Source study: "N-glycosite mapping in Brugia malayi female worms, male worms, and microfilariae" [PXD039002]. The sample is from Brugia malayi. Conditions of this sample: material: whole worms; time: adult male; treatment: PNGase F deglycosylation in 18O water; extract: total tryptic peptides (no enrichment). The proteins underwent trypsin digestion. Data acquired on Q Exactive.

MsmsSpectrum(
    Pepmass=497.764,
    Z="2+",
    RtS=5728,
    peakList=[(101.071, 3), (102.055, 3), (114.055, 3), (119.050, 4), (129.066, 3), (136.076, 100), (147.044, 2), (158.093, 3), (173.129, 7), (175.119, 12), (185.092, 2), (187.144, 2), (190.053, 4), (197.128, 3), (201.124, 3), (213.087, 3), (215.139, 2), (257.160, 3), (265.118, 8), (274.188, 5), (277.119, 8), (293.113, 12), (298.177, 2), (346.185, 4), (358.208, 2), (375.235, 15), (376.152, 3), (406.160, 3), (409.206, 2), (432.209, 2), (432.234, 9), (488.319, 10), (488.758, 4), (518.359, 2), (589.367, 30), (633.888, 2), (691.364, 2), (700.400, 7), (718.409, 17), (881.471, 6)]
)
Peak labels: 175.119: y1 +R | 274.188: y2 +V | 375.235: y3 +T | 488.319: y4 +I | 589.367: y5 +T | 718.409: y6 +E | 881.471: y7 +Y | 114.055: b1 +(+42.01)-A | 277.119: b2 +Y | 406.160: b3 +E | 158.093: y1-NH3 | 257.160: y2-NH3 | 358.208: y3-NH3 | 700.400: y6-H2O | 432.234: y7-H2O^2 | 488.758: precursor-H2O^2 | 173.129: internal TV-CO | 187.144: internal TI-CO | 197.128: internal TI-H2O | 201.124: internal TV | 215.139: internal TI | 265.118: internal YE-CO | 293.113: internal YE | 102.055: immonium E | 136.076: immonium Y
Peptide call: (+42.01)-AYETITVR
How sure: very strong, 99%
Other contenders: n/a
Calculated monoisotopic mass: 993.5131 Da
Explained intensity: 87%
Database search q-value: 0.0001
Protein match: Bm7673 (Bm7673, A0A0K0JTD0)
Residues: 2-9
Taxon: Brugia malayi
Observed mass: 993.513 Da